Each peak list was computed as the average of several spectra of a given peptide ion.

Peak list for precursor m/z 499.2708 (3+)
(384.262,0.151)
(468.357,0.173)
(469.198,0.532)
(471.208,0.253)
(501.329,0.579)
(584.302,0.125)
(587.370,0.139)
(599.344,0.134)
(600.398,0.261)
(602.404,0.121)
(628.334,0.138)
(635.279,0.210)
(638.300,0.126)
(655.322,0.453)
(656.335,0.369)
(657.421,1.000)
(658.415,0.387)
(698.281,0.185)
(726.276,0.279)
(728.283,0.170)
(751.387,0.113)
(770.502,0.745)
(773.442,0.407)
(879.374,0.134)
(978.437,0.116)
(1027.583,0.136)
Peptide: YTGFPC(+57.02)LGVLLQK
Est. probability: 90%
Could also be: n/a
Modifications: carbamidomethylation on C6 | Elemental formula: C70H110N16O18S | Calculated monoisotopic mass: 1494.7905 Da | Intensity explained: 55% | Bond coverage: 5 of 12 | Order taken from the database: Y1-F4, P5-C6, L10-K13
Peaks accounted for: 501.329 [y4] | 600.398 [y5] | 657.421 [y6] | 770.502 [y7] | 1027.583 [y9] | 469.198 [b4] | 726.276 [b6] | 698.281 [a6] | 658.415 [y6+i]

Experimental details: Sample species: Zea mays. Fragmentation = CID.